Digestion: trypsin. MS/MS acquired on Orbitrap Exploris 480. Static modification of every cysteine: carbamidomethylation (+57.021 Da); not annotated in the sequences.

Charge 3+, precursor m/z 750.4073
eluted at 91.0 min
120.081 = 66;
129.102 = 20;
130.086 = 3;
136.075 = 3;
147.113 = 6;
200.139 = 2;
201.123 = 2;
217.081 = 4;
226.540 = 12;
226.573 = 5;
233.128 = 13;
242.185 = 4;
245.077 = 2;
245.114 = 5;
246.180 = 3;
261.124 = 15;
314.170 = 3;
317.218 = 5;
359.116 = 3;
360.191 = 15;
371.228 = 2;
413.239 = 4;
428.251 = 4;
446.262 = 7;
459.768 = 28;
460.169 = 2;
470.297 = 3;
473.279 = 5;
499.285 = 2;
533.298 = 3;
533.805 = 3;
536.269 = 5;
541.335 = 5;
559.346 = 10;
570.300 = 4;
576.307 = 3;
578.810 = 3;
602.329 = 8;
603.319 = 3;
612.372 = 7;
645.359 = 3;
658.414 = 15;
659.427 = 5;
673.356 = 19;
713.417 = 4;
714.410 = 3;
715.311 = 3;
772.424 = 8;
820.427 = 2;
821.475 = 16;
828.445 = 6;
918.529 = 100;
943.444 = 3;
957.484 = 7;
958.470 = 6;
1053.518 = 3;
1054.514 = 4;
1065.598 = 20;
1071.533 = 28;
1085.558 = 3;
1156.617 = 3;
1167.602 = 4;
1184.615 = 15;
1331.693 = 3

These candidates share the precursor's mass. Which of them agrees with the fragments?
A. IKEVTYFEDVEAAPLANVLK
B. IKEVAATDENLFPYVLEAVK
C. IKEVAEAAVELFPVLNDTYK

Option B.

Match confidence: 99%
Identified fragments: imm(F) (120.081); y1-H2O (129.102); y1-NH3 (130.086); imm(Y) (136.075); y1 (147.113); internal-TD (217.081); internal-PY-CO (233.128); b2 (242.185); internal-DE (245.077); y2 (246.180); internal-PY (261.124); internal-LEA (314.170); y3 (317.218); internal-PYV (360.191); b3 (371.228); internal-VLEA (413.239); y4-H2O (428.251); y4 (446.262); y8²⁺ (459.768); internal-TDEN (460.169); b4 (470.297); internal-PYVL (473.279); y9²⁺ (533.298); y9²⁺ 13C (533.805); b10²⁺ (536.269); b5 (541.335); y5 (559.346); b6 (612.372); y6 (658.414); internal-PYVLEA (673.356); b7 (713.417); y7 (821.475); b8 (828.445); y8 (918.529); b9 (957.484); b10-H2O (1053.518); b10-NH3 (1054.514); y9 (1065.598); b10 (1071.533); a11 (1156.617); b11 (1184.615); b12 (1331.693)